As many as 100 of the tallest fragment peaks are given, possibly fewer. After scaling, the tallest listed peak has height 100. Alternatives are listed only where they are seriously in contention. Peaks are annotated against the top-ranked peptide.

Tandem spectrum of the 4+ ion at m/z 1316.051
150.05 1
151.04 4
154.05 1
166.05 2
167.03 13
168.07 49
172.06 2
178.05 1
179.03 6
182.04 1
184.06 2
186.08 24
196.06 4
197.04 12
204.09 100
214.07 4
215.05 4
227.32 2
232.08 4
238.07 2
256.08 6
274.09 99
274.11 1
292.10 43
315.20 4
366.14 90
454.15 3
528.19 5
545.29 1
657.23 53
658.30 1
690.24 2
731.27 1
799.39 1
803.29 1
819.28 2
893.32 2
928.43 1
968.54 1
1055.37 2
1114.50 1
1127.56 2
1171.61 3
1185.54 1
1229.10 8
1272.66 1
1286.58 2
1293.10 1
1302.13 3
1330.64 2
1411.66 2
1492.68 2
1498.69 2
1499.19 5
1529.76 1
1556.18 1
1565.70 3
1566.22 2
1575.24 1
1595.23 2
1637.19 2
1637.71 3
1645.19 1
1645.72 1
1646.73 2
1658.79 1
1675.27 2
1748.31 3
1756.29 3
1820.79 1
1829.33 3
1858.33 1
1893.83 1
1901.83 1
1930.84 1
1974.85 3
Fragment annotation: y3 +PAK = 315.20, y5 +TE = 545.29, y9 = 968.54, b8 = 799.39, b9 +E = 928.43, b11 +GE = 1114.50, b12 +A = 1185.54, b13 +T = 1286.58, ox HexNAc-2H2O = 168.07, ox HexNAc-H2O = 186.08, ox HexNAc = 204.09, ox NeuAc-H2O = 274.09, ox NeuAc = 292.10, ox HexHexNAc = 366.14, ox Hex2HexNAc = 528.19, ox HexHexNAcNeuAc = 657.23, Y0++ = 1127.56, Y1++ = 1229.10, Y1+Fuc++ = 1302.13, Y2++ = 1330.64, Y3++ = 1411.66, Y4++ = 1492.68
Top hit: ADGTVNQIEGEATPVN[+3007.0580]LTEPAK, probability 90%
Mods: an N-glycan of composition HexNAc5Hex6Fuc1NeuAc3 on N16 | Monoisotopic mass: 5260.1704 Da | Intensity explained: 78% | Cleavages seen: 7 of 21 | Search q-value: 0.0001 | Neutral mass: 5260.175 Da | Residues the ladder does not order: A1-I8, G10-E11, P14-L17, T18-E19, P20-K22

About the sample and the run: The peptides come from proteins digested with trypsin. Fragmentation | HCD.